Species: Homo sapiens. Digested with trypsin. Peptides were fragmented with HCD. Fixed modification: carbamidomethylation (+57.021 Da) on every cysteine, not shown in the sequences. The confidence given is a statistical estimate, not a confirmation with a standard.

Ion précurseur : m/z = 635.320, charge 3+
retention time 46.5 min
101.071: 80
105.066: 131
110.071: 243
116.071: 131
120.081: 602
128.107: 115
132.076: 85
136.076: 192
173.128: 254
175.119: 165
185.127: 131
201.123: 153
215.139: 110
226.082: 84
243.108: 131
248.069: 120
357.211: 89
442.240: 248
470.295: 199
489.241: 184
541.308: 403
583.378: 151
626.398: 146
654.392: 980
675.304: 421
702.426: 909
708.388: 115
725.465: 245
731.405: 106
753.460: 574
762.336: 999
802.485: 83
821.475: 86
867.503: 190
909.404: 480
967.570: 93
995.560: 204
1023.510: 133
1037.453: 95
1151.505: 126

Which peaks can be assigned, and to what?
ion	m/z
y1	175.12
y4	489.24
y6	675.30
y7	762.34
y8	909.40
y9	1037.45
y10	1151.51
b4	442.24
b5	541.31
b6	654.39
b7	753.46
b8	867.50
b9	995.56
a6	626.40
a7	725.47
a9	967.57
internal-NQ	243.11
imm. Q	101.07
imm. F	120.08

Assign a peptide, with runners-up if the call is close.
- RIGDVLVNQFSGENAER (0.90)

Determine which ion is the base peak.
The peak at m/z 762.336 comes from y7, that is, the last 7 residues (SGENAER), charge 1+.